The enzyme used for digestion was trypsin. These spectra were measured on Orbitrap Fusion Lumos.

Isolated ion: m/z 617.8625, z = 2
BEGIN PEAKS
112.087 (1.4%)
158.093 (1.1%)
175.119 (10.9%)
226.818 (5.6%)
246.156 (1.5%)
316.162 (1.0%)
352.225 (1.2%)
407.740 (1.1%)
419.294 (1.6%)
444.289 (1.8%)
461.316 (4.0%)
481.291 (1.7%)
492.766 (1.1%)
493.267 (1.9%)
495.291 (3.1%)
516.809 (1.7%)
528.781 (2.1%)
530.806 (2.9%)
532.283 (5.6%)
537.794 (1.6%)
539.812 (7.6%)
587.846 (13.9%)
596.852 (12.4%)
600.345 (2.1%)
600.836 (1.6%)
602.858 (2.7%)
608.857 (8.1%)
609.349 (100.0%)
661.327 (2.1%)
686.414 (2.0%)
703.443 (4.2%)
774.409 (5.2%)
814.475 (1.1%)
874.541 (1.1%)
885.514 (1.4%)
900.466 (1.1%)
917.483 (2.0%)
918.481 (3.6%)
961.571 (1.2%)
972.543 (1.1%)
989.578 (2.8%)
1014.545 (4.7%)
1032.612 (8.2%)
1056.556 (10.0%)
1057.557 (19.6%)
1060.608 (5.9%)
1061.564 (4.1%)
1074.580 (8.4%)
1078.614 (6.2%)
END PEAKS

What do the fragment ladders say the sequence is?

A neutral mass of 1233.710 Da follows from the precursor at m/z 617.8625 with charge 2+.

y series | from C-terminus | start H2O + H+ (19.018):
y1 175.119: +156.101 = R
y2 246.156: +71.037 = A
y? 532.283: +286.127 = a stretch that the mass alone does not identify
y? 661.327: +129.044 = E
y? 774.409: +113.082 = L/I
Last y -> MH+ (whole peptide): 460.31 = R with the terminal +304.21

b ions, from the N-terminus, starting at a proton (1.007):
b1 461.316: +460.309 = R with the terminal +304.21
b3 703.443: +242.127 = perhaps E + L/I (order unknown)
b? 989.578: +286.135 = a stretch that the mass alone does not identify
b? 1060.608: +71.030 = A
From the end of the b ladder to the whole peptide (MH+, less water): 156.10 = R

Result: (tmtpro)-RLE<gap 286.135>AR, incomplete where a mass is shown. Read L as L or I.

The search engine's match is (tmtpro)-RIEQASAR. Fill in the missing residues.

- QAS: calculated 286.128, observed 286.135
Calculated mass 1233.711 Da; observed 1233.710 Da.

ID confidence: 99%
Peak annotations: Imm-R-NH3 112.087, y1-NH3 158.093, y1 175.119, y2 246.156, y3-NH3 316.162, b4-NH3 2+ 407.740, b1 461.316, b6 2+ 495.291, b7 2+ 530.806, y5 532.283, prec-H2O 2+ 608.857, prec-NH3 2+ 609.349, y6 661.327, b3-NH3 686.414, b3 703.443, y7 774.409, b4-NH3 814.475, b5-NH3 885.514, a6 961.571, b6-NH3 972.543, b6 989.578, a7 1032.612, b7 1060.608